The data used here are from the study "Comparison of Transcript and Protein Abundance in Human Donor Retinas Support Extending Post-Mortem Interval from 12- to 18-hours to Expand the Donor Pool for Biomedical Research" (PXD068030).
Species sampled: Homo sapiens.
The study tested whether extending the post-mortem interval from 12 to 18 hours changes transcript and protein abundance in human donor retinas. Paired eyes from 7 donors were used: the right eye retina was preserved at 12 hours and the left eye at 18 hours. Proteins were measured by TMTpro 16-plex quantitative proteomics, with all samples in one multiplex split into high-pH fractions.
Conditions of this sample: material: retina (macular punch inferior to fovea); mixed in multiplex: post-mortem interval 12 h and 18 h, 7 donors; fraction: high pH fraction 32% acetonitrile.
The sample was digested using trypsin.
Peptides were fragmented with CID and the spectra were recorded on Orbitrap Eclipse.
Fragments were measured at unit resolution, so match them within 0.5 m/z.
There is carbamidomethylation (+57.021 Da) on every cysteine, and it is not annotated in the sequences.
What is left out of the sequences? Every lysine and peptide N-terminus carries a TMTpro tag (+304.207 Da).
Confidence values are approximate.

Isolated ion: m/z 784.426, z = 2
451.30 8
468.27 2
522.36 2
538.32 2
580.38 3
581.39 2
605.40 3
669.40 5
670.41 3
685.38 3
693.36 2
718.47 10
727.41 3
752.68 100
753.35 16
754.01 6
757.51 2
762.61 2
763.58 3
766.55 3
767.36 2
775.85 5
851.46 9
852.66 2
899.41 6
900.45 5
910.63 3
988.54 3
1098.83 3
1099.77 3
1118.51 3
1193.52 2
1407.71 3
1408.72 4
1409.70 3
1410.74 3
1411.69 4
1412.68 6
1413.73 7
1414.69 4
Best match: AGFFGDAM[+15.9949]K, probability 90%
PTMs: oxidation on M8
Formula: C59[13C]14H112N12[15N]4O19S
Calculated mass: 1566.8361 Da
Bond coverage: 4 of 8
From protein: Basement membrane-specific heparan sulfate proteoglycan core protein (HSPG2, P98160)
Protein positions: 797-805
Peaks accounted for:
451.30 8 y1
468.27 2 n/a
522.36 2 n/a
538.32 2 n/a
580.38 3 n/a
581.39 2 n/a
605.40 3 n/a
669.40 5 y3
670.41 3 y3 isotope
685.38 3 n/a
693.36 2 n/a
718.47 10 n/a
727.41 3 b4
752.68 100 n/a
753.35 16 n/a
754.01 6 n/a
757.51 2 n/a
762.61 2 n/a
763.58 3 n/a
766.55 3 n/a
767.36 2 n/a
775.85 5 n/a
851.46 9 n/a
852.66 2 n/a
899.41 6 b6
900.45 5 n/a
910.63 3 n/a
988.54 3 y6
1098.83 3 n/a
1099.77 3 n/a
1118.51 3 y7-NH3
1193.52 2 n/a
1407.71 3 n/a
1408.72 4 n/a
1409.70 3 n/a
1410.74 3 n/a
1411.69 4 n/a
1412.68 6 n/a
1413.73 7 n/a
1414.69 4 n/a